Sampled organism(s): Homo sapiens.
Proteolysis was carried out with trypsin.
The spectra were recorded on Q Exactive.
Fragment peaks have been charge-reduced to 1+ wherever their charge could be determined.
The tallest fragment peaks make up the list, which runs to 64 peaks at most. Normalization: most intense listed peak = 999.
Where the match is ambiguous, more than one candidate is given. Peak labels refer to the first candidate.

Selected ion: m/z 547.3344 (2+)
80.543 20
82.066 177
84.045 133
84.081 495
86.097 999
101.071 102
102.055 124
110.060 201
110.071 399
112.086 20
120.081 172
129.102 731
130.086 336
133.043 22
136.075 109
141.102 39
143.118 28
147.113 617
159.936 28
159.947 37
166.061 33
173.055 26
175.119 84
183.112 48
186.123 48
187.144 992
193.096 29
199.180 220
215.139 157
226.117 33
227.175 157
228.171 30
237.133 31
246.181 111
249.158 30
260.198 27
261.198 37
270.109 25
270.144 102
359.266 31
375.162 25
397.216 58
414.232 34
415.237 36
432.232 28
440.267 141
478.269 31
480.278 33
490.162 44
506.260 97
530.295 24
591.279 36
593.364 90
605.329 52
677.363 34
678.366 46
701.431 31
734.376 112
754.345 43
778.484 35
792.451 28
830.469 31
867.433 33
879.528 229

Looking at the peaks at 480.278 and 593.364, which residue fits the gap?
The gap equals 113.086 and corresponds to leucine or isoleucine (L/I), which has a residue mass of 113.084.

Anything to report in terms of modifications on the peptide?
Yes: carbamidomethylation on K4.

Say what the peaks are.
86.10 is immonium L/I, 187.14 is a2, 129.10 is y1-H2O, 147.11 is y1, 84.08 is immonium K-NH3, 130.09 is y1-NH3, 879.53 is y7, 120.08 is immonium F, 215.14 is b2, 440.27 is y7^2+, 246.18 is y2, 593.36 is y5, 778.48 is y6, 480.28 is y4, 830.47 is b7-H2O, 228.17 is y2-H2O

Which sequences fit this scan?
TITK[Carbamidomethyl]LSFVK
Confidence in the match: 90%
Alternatives: -

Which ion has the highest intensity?
The ion observed at m/z 86.097 is immonium L/I. It represents the immonium ion of leucine or isoleucine.

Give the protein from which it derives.
Alpha-2-macroglobulin (A2M, P01023), residues 346 to 354.

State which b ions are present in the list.
b2.

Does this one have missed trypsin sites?
No missed cleavages.